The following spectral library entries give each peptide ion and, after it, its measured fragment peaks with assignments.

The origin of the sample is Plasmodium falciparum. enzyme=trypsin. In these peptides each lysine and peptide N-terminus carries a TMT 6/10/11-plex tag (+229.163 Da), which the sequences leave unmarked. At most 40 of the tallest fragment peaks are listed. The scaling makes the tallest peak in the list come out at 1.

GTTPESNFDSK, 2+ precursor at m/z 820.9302
463.3073[1.00] <y2> | 230.1698[0.94] <tag ion> | 1152.5719[0.52] <y8> | 1483.7229[0.52] | 489.2864[0.44] <b3> | 1178.5507[0.41] <b9> | 1094.5208[0.39] | 388.2386[0.32] <b2> | 798.9162[0.25] | 811.9225[0.24] <parent-H2O²⁺>
1007.4891[0.22] | 560.2778[0.22] | 248.1801[0.21] | 461.2915[0.20] <a3> | 246.1553[0.19] | 376.2749[0.18] <y1> | 715.3812[0.17] <b5> | 926.4769[0.16] <y6> | 110.0714[0.15] | 578.3349[0.14] <y3>
445.2607[0.14] | 175.1189[0.13] | 360.2439[0.12] <a2> | 659.3458[0.12] | 1280.5996[0.12] | 1411.6887[0.10] | 343.1598[0.10] | 185.0919[0.10] | 287.1912[0.09] <b1> | 136.0753[0.09]
175.1560[0.09] | 839.4476[0.09] <y5> | 325.1495[0.09] | 159.0914[0.08] | 916.4548[0.08] <b7> | 789.9102[0.08] | 188.1591[0.08] | 1465.6998[0.08] | 159.0763[0.07] | 725.4010[0.07] <y4>
Posterior probability: 0.99

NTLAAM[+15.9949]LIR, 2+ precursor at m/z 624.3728
592.3705[1.00] <parent-CH4SO²⁺> | 557.3315[0.17] | 230.1698[0.15] <tag ion> | 175.1186[0.14] <y1> | 1026.6055[0.12] | 700.4176[0.08] <b5> | 783.4542[0.08] <b6-CH4SO> | 1028.6183[0.07] | 629.3803[0.05] <b4> | 110.0713[0.05]
896.5383[0.04] <b7-CH4SO> | 344.2123[0.04] <b1> | 558.3437[0.04] <b3> | 445.2597[0.04] <b2> | 583.8577[0.03] | 616.8581[0.03] | 376.2747[0.03] | 840.5275[0.03] <y8-CH4SO> | 271.1759[0.03] <y2-NH3> | 571.3474[0.03]
954.5709[0.03] | 570.3573[0.03] | 847.4513[0.02] <b6> | 739.4792[0.02] <y7-CH4SO> | 626.3979[0.02] <y6-CH4SO> | 350.7125[0.02] | 158.0922[0.02] <y1-NH3> | 316.2173[0.02] <a1> | 1091.6764[0.02] | 248.1803[0.02]
533.2760[0.02] | 243.1446[0.02] | 618.0553[0.02] | 545.3123[0.02] | 388.2385[0.02] | 1090.6644[0.02] | 392.2310[0.02] | 536.3087[0.02] | 618.3895[0.02] | 1025.6067[0.02]
Posterior probability: 0.99

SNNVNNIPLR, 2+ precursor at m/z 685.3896
230.1697[1.00] <tag ion> | 291.2223[0.76] | 1213.6462[0.53] | 175.1186[0.49] <y1> | 371.1885[0.48] | 872.4397[0.45] <b6> | 273.2118[0.41] | 1212.6461[0.40] | 248.1804[0.40] | 110.0714[0.38]
649.3388[0.34] | 469.2862[0.29] | 368.2285[0.25] <y3-NH3> | 247.1963[0.25] | 676.8762[0.22] <parent-NH3²⁺> | 175.1559[0.20] | 385.2552[0.18] <y3> | 667.3519[0.18] | 545.2870[0.17] <b3> | 599.3248[0.17]
136.0754[0.16] | 985.5276[0.15] <b7> | 173.1494[0.15] | 376.2749[0.14] | 758.3973[0.14] <b5> | 449.7866[0.13] | 1140.6061[0.13] | 644.3553[0.12] <b4> | 211.1433[0.11] | 317.2017[0.11] <b1>
188.1594[0.11] | 726.4249[0.10] <y6> | 183.1490[0.10] | 1195.6212[0.10] | 184.0725[0.08] | 1053.5776[0.08] <y9> | 436.7248[0.08] | 289.2065[0.08] <a1> | 844.4414[0.08] <a6> | 246.1554[0.07]
Posterior probability: 0.99

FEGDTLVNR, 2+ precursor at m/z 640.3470
1122.5536[1.00] | 602.3610[0.74] <y5> | 230.1698[0.62] <tag ion> | 678.3281[0.61] <b4> | 175.1187[0.58] <y1> | 779.3754[0.44] <b5> | 892.4590[0.42] <b6> | 272.1348[0.25] <y2-NH3> | 774.4087[0.21] <y7> | 377.2379[0.19] <b1>
903.4506[0.19] <y8> | 506.2805[0.17] <b2> | 991.5275[0.16] <b7> | 1050.5195[0.15] | 631.8314[0.15] <parent-NH3²⁺> | 1104.5325[0.13] | 349.2431[0.12] <a1> | 158.0922[0.11] <y1-NH3> | 631.3394[0.10] <parent-H2O²⁺> | 112.0870[0.10] <immonium R-NH3>
864.4637[0.10] <a6> | 255.1083[0.10] | 1125.5618[0.10] | 618.3315[0.09] | 761.3647[0.08] <b5-H2O> | 188.1594[0.08] | 176.1593[0.08] | 289.1613[0.08] <y2> | 1124.5664[0.07] | 371.2034[0.06] <y3-NH3>
478.2853[0.06] <a2> | 874.4470[0.06] <b6-H2O> | 157.0718[0.06] | 182.0922[0.06] | 110.0714[0.05] | 388.2292[0.05] <y3> | 501.3141[0.05] <y4> | 354.1765[0.05] | 735.3427[0.05] | 116.0707[0.05]
Posterior probability: 0.99

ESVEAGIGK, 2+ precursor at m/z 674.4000
230.1698[1.00] <tag ion> | 1190.6598[0.81] | 433.2966[0.37] <y2> | 359.2122[0.27] <b1> | 110.0715[0.27] | 603.4014[0.26] <y4> | 802.4129[0.25] <b6> | 446.2447[0.25] <b2> | 803.4810[0.24] <y6> | 376.2752[0.21] <y1>
545.3112[0.20] <b3> | 989.5811[0.20] <y8> | 248.1804[0.20] | 331.2173[0.18] <a1> | 745.3898[0.17] <b5> | 915.4968[0.16] <b7> | 517.3171[0.14] <a3> | 665.3934[0.13] <parent-H2O²⁺> | 1118.6227[0.12] | 175.1560[0.10]
1172.6429[0.08] | 646.3579[0.08] | 188.1592[0.08] | 902.5502[0.08] <y7> | 972.5189[0.07] <b8> | 546.3798[0.07] <y3> | 247.1963[0.07] | 418.2495[0.07] <a2> | 175.1187[0.06] | 136.0756[0.06]
887.5044[0.05] <a7> | 343.2543[0.05] | 659.3969[0.05] | 990.5231[0.05] | 785.4755[0.05] <y6-H2O> | 212.1642[0.04] | 528.3339[0.04] | 246.1557[0.04] | 157.1326[0.04] | 184.0731[0.04]
Posterior probability: 0.99

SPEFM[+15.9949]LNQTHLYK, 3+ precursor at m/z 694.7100
539.3386[1.00] <y2> | 110.0714[0.89] <immonium H> | 652.4221[0.65] <y3> | 230.1699[0.55] <tag ion> | 662.8575[0.46] | 376.2751[0.45] <y1> | 690.3645[0.39] <b4> | 317.2016[0.31] <b1> | 543.2971[0.30] <b3> | 789.4805[0.30] <y4>
673.7087[0.29] <parent-CH4SO³⁺+i> | 773.4009[0.21] <b5-CH4SO> | 120.0808[0.21] <immonium F> | 395.2442[0.20] <y4²⁺> | 837.3998[0.18] <b5> | 662.3684[0.16] <a4> | 481.8026[0.14] | 890.5283[0.14] <y5> | 673.3748[0.14] <parent-CH4SO³⁺> | 251.1496[0.12] <internal-HL>
239.1134[0.12] <internal-TH> | 886.4846[0.11] <b6-CH4SO> | 223.1550[0.11] <internal-HL-CO> | 289.2066[0.10] <a1> | 1000.5275[0.10] <b7-CH4SO> | 419.2042[0.08] | 101.0712[0.08] <immonium Q> | 667.7012[0.08] | 1231.6868[0.07] | 1128.5857[0.07] <b8-CH4SO>
387.2049[0.07] | 243.1086[0.07] <internal-NQ> | 612.8495[0.06] | 851.9613[0.06] | 1229.6349[0.06] <b9-CH4SO> | 227.1023[0.06] <internal-PE> | 345.6862[0.06] | 132.0767[0.05] | 175.1186[0.05] | 950.4811[0.05] <b6>
Posterior probability: 0.99